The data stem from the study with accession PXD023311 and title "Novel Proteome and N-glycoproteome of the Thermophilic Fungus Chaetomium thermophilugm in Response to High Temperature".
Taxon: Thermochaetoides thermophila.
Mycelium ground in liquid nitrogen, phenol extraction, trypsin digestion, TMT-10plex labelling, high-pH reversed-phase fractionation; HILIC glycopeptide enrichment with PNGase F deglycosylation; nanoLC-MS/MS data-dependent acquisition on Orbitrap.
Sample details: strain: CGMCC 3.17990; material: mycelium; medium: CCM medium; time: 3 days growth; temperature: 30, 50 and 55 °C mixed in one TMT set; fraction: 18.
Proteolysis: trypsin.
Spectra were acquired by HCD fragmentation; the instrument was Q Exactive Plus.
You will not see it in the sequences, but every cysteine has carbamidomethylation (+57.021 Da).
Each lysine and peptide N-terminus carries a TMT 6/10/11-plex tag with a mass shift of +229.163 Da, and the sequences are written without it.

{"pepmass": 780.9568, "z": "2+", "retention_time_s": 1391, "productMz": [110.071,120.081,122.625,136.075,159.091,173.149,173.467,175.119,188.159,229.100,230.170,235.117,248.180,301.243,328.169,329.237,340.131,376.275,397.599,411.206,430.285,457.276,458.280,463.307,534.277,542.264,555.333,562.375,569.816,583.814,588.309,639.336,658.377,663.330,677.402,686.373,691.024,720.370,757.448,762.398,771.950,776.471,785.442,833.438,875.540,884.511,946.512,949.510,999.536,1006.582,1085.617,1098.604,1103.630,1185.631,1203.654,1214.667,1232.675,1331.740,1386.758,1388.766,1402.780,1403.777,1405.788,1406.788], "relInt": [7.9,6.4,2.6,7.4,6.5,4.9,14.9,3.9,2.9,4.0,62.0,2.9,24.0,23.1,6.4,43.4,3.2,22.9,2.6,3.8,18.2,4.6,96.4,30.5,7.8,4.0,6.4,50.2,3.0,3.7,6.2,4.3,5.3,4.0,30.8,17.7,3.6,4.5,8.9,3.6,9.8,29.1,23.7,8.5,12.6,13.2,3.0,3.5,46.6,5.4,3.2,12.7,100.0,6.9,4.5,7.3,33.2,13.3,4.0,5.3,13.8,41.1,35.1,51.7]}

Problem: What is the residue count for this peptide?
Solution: Its length is 10 residues.

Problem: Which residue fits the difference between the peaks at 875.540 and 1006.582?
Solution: A residue mass of 131.040, that of methionine (M), matches the observed gap of 131.042.

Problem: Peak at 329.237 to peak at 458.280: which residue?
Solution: A gap of 129.043 fits glutamate (E), residue mass 129.043.

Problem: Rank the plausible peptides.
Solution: VEPMVVDVSK
Conf.: almost certain

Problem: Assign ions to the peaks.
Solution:
229.100	internal PM
230.170	tag ion
301.243	a1
328.169	internal PMV
329.237	b1
376.275	y1
430.285	a2
458.280	b2
463.307	y2
542.264	internal PMVVD
555.333	b3
562.375	y3
658.377	a4
677.402	y4
686.373	b4
757.448	a5
771.950	parent-H2O²⁺
776.471	y5
785.442	b5
875.540	y6
884.511	b6
999.536	b7
1006.582	y7
1085.617	y8-H2O
1098.604	b8
1103.630	y8
1185.631	b9
1214.667	y9-H2O
1232.675	y9

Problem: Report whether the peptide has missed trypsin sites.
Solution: No missed sites.

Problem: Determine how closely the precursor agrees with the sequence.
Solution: The expected m/z is 780.9572, making the error -0.5 ppm.